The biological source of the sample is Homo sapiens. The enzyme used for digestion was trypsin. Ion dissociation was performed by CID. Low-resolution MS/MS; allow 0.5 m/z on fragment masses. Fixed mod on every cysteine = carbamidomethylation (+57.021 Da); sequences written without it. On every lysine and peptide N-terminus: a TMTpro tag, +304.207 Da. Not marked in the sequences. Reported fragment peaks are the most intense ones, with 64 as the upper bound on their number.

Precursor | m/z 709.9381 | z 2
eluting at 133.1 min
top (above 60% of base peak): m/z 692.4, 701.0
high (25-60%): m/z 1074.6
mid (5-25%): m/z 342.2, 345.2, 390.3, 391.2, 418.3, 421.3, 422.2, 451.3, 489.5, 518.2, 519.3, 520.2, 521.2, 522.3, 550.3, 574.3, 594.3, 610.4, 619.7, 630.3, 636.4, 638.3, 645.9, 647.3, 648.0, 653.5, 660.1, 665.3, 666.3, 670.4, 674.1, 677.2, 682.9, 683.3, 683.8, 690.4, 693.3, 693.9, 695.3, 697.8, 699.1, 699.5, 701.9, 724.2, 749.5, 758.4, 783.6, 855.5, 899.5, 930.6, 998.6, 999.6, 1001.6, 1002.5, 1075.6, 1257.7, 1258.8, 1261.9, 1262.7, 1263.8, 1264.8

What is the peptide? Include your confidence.
LAFLPLDLGR
Estimated probability: 98%

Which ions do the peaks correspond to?
  345.2 y3
  670.4 y6
  783.6 y7
  930.6 y8
  1001.6 y9
  418.3 b1
  489.5 b2
  636.4 b3
  749.5 b4
  1074.6 b7
  653.5 y6-NH3
  390.3 a1
  701.0 precursor-H2O++
  1002.5 y9 isotope
  1075.6 b7 isotope